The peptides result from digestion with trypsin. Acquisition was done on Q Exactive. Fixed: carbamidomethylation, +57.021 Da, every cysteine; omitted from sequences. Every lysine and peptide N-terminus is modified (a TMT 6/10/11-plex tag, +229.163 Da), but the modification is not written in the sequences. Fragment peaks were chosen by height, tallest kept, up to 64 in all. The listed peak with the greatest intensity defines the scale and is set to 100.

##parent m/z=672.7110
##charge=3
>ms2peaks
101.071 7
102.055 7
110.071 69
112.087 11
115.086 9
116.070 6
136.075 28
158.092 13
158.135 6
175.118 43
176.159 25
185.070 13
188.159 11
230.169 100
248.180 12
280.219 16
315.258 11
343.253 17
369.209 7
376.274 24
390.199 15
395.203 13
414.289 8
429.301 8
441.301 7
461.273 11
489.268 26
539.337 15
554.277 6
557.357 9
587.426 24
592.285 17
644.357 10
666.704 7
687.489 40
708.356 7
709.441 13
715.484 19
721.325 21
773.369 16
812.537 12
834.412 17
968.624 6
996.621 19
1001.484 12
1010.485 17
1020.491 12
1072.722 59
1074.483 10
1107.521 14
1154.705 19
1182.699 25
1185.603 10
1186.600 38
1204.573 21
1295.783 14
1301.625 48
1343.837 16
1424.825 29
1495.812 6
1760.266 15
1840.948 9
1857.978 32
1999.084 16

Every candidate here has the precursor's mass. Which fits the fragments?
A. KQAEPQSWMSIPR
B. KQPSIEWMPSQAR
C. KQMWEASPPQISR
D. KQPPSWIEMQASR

D. b and y ions matched to peaks: 5 for A, 6 for B, 4 for C and 15 for D.

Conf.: 99%
Fragment annotation: imm. Q = 101.071, imm. E = 102.055, imm. R-NH3 = 112.087, y1-NH3+ = 158.092, y1+ = 175.118, whole tag = 230.169, b1+ = 587.426, y5+ = 592.285, prec-H2O+++ = 666.704, a2+ = 687.489, b2+ = 715.484, y6+ = 721.325, b3+ = 812.537, y7+ = 834.412, a5+ = 968.624, b5+ = 996.621, y8+ = 1020.491, y9+ = 1107.521, a6+ = 1154.705, b6+ = 1182.699, y10+ = 1204.573, b7+ = 1295.783, y11+ = 1301.625, b8+ = 1424.825